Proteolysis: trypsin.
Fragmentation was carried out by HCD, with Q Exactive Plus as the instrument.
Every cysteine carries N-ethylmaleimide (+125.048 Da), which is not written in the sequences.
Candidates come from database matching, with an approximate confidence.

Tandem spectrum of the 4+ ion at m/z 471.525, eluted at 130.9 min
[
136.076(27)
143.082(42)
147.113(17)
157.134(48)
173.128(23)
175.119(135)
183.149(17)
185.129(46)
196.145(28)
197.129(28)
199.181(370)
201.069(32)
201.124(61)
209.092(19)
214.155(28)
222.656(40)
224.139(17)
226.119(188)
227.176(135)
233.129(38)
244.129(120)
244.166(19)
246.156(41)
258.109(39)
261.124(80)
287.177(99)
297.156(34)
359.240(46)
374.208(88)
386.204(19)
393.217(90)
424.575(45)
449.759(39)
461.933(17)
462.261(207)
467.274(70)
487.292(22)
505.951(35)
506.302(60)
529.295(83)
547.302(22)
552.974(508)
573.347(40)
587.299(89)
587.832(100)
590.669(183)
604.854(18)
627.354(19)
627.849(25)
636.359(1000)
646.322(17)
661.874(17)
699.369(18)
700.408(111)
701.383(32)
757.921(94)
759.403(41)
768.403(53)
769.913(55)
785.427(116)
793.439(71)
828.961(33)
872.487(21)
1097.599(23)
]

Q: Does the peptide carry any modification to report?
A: No modifications to list.

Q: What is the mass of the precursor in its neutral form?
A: 1882.071 Da, from (m/z − 1.00728) × 4.

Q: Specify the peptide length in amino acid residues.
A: Its length is 16 residues.

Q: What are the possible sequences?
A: ILAADKPYILPDELRR (confidence 0.99)

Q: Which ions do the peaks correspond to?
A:
immonium Y: 136.076
internal AA: 143.082
internal LA-CO: 157.134
y1: 175.119
internal LA: 185.129
a2: 199.181
y3^2: 222.656
b2: 227.176
internal PY-CO: 233.129
internal DK: 244.129
internal AAD: 258.109
internal PY: 261.124
y4^2: 287.177
internal PYI: 374.208
internal AADK: 386.204
y6^2: 393.217
y10^3: 424.575
y7^2: 449.759
y11^3: 467.274
internal PYIL: 487.292
y8^2: 506.302
y13^3: 529.295
y14^3: 552.974
y4: 573.347
y9^2: 587.832
y15^3: 590.669
y10-H2O^2: 627.354
y10-NH3^2: 627.849
y10^2: 636.359
internal PYILPD: 699.369
y11^2: 700.408
y12^2: 757.921
y6-NH3: 768.403
y6: 785.427
y13^2: 793.439
y14^2: 828.961
b8: 872.487

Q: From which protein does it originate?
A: Alpha-actinin, sarcomeric (Actn, P18091), residues 867 to 882.

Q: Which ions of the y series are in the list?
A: y1, y3, y4, y6, y7, y8, y9, y10, y11, y12, y13, y14 and y15.

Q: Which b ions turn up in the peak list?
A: b2 and b8.

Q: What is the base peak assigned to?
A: Peak m/z 636.359 -> y10^2: the last 10 residues (PYILPDELRR), charge 2+.